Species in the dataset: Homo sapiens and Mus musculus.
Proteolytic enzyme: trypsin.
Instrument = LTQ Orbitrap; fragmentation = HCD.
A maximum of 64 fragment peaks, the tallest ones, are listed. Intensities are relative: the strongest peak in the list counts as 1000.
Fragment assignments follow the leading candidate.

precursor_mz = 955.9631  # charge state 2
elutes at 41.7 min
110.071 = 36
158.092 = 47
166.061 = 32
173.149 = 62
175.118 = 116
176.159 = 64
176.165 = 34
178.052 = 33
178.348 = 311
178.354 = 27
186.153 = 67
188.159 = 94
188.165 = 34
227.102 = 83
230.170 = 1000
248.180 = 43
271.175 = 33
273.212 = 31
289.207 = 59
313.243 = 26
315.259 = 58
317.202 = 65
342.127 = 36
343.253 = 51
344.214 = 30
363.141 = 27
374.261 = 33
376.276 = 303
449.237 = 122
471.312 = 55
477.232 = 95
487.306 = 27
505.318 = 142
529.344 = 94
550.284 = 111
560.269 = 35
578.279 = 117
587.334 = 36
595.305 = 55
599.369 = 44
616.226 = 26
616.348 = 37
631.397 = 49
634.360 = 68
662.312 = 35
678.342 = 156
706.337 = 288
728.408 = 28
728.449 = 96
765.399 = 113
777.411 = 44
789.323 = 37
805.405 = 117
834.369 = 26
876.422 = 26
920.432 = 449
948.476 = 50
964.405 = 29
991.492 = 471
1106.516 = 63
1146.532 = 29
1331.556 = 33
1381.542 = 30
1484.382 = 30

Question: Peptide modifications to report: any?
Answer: Yes - a TMT 6/10/11-plex tag on the N-terminus, carbamidomethylation on C2 and a TMT 6/10/11-plex tag on K12.

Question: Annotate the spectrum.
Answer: y1 = 376.276; y2 = 505.318; y3 = 634.360; y4 = 765.399; y6 = 991.492; y7 = 1106.516; b1 = 317.202; b2 = 477.232; b3 = 578.279; b4 = 706.337; b5 = 805.405; b6 = 920.432; b8 = 1146.532; y2-H2O = 487.306; y3-H2O = 616.348; b3-H2O = 560.269; a1 = 289.207; a2 = 449.237; a3 = 550.284; a4 = 678.342; a5 = 777.411; int(PE) = 227.102; int(DPE) = 342.127; int(PEMEE) = 616.226; whole tag = 230.170

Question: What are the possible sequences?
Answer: (tmt)-SC(cam)TQVDPEMEEK(tmt)
Conf.: confident

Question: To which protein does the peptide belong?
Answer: Fibronectin type-III domain-containing protein 3A (Fndc3a, Q8BX90, Mus musculus), residues 244 to 255.

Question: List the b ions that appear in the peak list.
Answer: b1, b2, b3, b4, b5, b6 and b8.

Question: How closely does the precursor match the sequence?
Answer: The theoretical value, m/z 955.9656, yields a relative error of -2.6 ppm.